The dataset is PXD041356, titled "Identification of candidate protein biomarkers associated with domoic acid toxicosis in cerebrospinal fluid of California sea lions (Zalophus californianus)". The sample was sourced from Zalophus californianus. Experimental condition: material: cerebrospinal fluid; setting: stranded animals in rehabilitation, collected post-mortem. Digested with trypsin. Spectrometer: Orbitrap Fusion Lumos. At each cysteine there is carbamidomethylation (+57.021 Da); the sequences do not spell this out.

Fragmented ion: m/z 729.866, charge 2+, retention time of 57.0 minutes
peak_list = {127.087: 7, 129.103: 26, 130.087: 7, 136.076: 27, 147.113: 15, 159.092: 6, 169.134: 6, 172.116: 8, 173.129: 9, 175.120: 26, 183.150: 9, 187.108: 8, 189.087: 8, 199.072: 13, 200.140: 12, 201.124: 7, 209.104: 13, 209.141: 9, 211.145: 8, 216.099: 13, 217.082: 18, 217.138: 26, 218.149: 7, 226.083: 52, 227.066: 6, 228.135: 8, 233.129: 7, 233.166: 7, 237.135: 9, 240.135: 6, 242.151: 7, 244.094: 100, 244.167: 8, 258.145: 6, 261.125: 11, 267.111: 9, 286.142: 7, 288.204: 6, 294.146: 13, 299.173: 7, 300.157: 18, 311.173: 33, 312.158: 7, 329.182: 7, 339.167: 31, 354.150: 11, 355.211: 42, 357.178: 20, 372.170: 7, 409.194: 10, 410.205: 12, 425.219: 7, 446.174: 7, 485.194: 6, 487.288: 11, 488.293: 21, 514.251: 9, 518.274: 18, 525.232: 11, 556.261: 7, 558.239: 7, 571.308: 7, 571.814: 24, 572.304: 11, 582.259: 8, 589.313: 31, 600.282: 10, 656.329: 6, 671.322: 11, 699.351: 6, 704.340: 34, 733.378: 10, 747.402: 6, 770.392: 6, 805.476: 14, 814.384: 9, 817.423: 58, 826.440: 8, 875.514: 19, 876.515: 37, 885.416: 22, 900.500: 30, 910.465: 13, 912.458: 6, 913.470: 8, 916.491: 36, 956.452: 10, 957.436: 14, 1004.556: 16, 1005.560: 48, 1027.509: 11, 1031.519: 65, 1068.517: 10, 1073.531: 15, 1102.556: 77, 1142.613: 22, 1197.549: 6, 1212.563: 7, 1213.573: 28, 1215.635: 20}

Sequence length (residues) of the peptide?
13 residues.

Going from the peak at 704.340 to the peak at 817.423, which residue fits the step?
For a gap of 113.083, the match is leucine or isoleucine (L/I), with residue mass 113.084.

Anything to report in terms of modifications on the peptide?
No reportable modification.

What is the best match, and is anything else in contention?
* ENIADVLDAYHAK (confidence 0.99)

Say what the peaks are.
y1 (147.113) | y2 (218.149) | y3 (355.211) | y4 (518.274) | y5 (589.313) | y6 (704.340) | y7 (817.423) | y8 (916.491) | y9 (1031.519) | y10 (1102.556) | y11 (1215.635) | b2 (244.094) | b3 (357.178) | y1-18 (129.103) | y1-17 (130.087) | y2-18 (200.140) | y2-17 (201.124) | b2-18 (226.083) | b2-17 (227.066) | b3-18 (339.167) | b4-18 (410.205) | b5-18 (525.232) | a2 (216.099) | a3 (329.182) | internal HA (209.104) | internal NI (228.135) | internal ADV (286.142) | internal NIA (299.173) | internal IAD (300.157) | internal AYH (372.170) | imm. Y (136.076)

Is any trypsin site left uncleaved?
No, none.

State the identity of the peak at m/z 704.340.
The ion observed at m/z 704.340 is y6. It represents the last 6 residues (DAYHAK), charge 1+.

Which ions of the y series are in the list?
y1, y2, y3, y4, y5, y6, y7, y8, y9, y10 and y11.

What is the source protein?
3-hydroxyisobutyryl-CoA hydrolase (HIBCH, A0A6J2CRU8), residues 237 to 249.